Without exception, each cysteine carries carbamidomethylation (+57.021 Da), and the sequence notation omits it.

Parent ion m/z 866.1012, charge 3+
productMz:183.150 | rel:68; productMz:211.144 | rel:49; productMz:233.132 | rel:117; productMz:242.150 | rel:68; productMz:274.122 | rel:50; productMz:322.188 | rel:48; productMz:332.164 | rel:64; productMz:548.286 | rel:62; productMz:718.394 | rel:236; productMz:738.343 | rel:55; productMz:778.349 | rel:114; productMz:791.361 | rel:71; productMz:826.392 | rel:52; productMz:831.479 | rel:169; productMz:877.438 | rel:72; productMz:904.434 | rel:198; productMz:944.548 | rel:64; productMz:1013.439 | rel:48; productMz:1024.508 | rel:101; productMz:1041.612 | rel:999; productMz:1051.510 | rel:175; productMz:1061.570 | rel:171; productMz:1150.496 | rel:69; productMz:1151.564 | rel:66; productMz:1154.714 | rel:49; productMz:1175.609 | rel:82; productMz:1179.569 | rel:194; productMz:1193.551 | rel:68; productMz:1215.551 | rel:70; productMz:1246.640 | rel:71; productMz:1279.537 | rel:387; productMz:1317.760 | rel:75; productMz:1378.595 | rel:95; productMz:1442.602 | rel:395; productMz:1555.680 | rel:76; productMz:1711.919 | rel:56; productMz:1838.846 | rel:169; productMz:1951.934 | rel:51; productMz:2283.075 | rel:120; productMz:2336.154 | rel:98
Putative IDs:
- M[+15.9949]IADDHSLNHEYLPILGLPEFR (almost certain)
Modifications: oxidation on M1 | Theoretical neutral mass: 2595.2792 Da | Precursor mass error: +1.0 ppm | Source protein: Aspartate aminotransferase (got1, Q7ZUW8) | Position in protein: 57-78 | Taxon: Danio rerio | Precursor neutral mass: 2595.282 Da | Stretches of unproven order: M1-I2, D4-N9, G17-L18, P19-E20, F21-R22
Interpreted peaks:
productMz:183.150 | rel:68 | ann:internal-LP-CO; productMz:211.144 | rel:49 | ann:internal-LP; productMz:233.132 | rel:117 | ann:a2; productMz:242.150 | rel:68 | ann:unknown; productMz:274.122 | rel:50 | ann:unknown; productMz:322.188 | rel:48 | ann:y2; productMz:332.164 | rel:64 | ann:b3; productMz:548.286 | rel:62 | ann:y4; productMz:718.394 | rel:236 | ann:y6; productMz:738.343 | rel:55 | ann:unknown; productMz:778.349 | rel:114 | ann:b13++; productMz:791.361 | rel:71 | ann:unknown; productMz:826.392 | rel:52 | ann:unknown; productMz:831.479 | rel:169 | ann:y7; productMz:877.438 | rel:72 | ann:unknown; productMz:904.434 | rel:198 | ann:unknown; productMz:944.548 | rel:64 | ann:y8; productMz:1013.439 | rel:48 | ann:b9; productMz:1024.508 | rel:101 | ann:unknown; productMz:1041.612 | rel:999 | ann:y9; productMz:1051.510 | rel:175 | ann:unknown; productMz:1061.570 | rel:171 | ann:unknown; productMz:1150.496 | rel:69 | ann:b10; productMz:1151.564 | rel:66 | ann:unknown; productMz:1154.714 | rel:49 | ann:unknown; productMz:1175.609 | rel:82 | ann:unknown; productMz:1179.569 | rel:194 | ann:unknown; productMz:1193.551 | rel:68 | ann:unknown; productMz:1215.551 | rel:70 | ann:unknown; productMz:1246.640 | rel:71 | ann:unknown; productMz:1279.537 | rel:387 | ann:b11; productMz:1317.760 | rel:75 | ann:y11; productMz:1378.595 | rel:95 | ann:unknown; productMz:1442.602 | rel:395 | ann:b12; productMz:1555.680 | rel:76 | ann:b13; productMz:1711.919 | rel:56 | ann:unknown; productMz:1838.846 | rel:169 | ann:unknown; productMz:1951.934 | rel:51 | ann:unknown; productMz:2283.075 | rel:120 | ann:unknown; productMz:2336.154 | rel:98 | ann:y20

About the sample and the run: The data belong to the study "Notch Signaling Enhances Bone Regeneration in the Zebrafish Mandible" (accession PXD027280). The sample is from Danio rerio. Sample details: material: regenerating mandible tissue. Protease for the digest: trypsin. Recorded on Q Exactive HF. Charge deconvolution was applied to those fragments whose charge was readable.